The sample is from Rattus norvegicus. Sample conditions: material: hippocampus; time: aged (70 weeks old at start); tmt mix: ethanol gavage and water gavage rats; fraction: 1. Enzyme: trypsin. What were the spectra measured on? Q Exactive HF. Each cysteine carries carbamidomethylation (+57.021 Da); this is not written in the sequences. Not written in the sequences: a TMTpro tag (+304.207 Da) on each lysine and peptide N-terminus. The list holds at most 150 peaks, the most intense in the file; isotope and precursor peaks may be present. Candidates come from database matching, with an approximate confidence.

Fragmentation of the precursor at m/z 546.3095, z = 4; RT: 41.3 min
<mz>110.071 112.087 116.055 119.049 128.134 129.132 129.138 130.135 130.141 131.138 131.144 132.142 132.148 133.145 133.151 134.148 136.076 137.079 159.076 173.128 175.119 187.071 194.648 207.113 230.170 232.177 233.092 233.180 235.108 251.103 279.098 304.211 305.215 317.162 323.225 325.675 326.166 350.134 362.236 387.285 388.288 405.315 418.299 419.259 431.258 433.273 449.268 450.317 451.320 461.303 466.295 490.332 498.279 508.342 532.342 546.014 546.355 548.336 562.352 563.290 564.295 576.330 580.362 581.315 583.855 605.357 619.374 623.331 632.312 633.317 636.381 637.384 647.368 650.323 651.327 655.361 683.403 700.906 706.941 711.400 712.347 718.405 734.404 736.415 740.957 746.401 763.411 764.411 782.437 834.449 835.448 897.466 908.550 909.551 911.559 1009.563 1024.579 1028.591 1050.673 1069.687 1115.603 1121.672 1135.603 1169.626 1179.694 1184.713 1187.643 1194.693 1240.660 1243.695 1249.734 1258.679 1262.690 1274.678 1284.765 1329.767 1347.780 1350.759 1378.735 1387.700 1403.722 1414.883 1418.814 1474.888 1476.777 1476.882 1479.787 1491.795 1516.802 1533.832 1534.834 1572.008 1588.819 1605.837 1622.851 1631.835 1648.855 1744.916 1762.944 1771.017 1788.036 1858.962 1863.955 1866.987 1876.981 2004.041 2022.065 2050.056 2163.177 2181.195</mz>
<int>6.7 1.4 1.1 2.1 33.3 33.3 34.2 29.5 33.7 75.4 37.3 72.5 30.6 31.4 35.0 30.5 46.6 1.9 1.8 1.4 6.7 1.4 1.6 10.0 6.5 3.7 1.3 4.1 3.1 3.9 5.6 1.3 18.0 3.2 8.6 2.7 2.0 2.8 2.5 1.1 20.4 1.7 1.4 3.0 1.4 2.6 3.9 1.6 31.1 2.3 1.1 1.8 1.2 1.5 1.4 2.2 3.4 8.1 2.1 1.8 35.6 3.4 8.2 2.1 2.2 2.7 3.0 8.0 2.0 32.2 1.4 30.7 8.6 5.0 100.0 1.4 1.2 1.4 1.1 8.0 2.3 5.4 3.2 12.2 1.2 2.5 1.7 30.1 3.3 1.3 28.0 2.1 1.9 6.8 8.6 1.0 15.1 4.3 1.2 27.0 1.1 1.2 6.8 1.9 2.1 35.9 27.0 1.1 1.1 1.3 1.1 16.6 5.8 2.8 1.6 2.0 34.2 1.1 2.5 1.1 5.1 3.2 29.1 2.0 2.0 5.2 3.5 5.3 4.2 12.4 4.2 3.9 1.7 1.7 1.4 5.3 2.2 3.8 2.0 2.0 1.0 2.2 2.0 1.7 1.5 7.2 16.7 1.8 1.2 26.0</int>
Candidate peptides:
* GSDSIAYDKGEK, 99%
Molecular formula: C77[13C]21H159N17[15N]6O31 | Theoretical neutral mass: 2181.2099 Da | Mass error: -0.5 ppm | Share of listed intensity explained: 73% | Bonds covered: 11 of 11 | Protein's organism: Rattus norvegicus | Neutral mass: 2181.209 Da
Assignments:
* 128.134 = reporter ion
* 129.132 = reporter ion
* 129.138 = reporter ion
* 130.135 = reporter ion
* 130.141 = reporter ion
* 131.138 = reporter ion
* 131.144 = reporter ion
* 132.142 = reporter ion
* 132.148 = reporter ion
* 133.145 = reporter ion
* 133.151 = reporter ion
* 134.148 = reporter ion
* 136.076 = imm Y
* 137.079 = imm Y 13C
* 159.076 = int(GE-CO)
* 187.071 = int(GE)
* 207.113 = int(AY-CO)
* 235.108 = int(AY)
* 251.103 = int(YD-CO)
* 279.098 = int(YD)
* 305.215 = tag ion
* 350.134 = int(AYD)
* 362.236 = b1
* 431.258 = b2-H2O
* 449.268 = b2
* 451.320 = y1
* 490.332 = int(KG)
* 548.336 = int(DK)
* 562.352 = y2-H2O
* 564.295 = b3
* 580.362 = y2
* 583.855 = y5-H2O 2+
* 605.357 = int(DKG)
* 619.374 = y3-H2O
* 623.331 = a4
* 633.317 = b4-H2O
* 637.384 = y3
* 651.327 = b4
* 700.906 = y7-H2O 2+
* 711.400 = int(YDK)
* 734.404 = int(DKGE)
* 736.415 = a5
* 746.401 = b5-H2O
* 764.411 = b5
* 782.437 = int(AYDK)
* 835.448 = b6
* 1069.687 = y4
* 1184.713 = y5
* 1329.767 = y6-H2O
* 1347.780 = y6
* 1418.814 = y7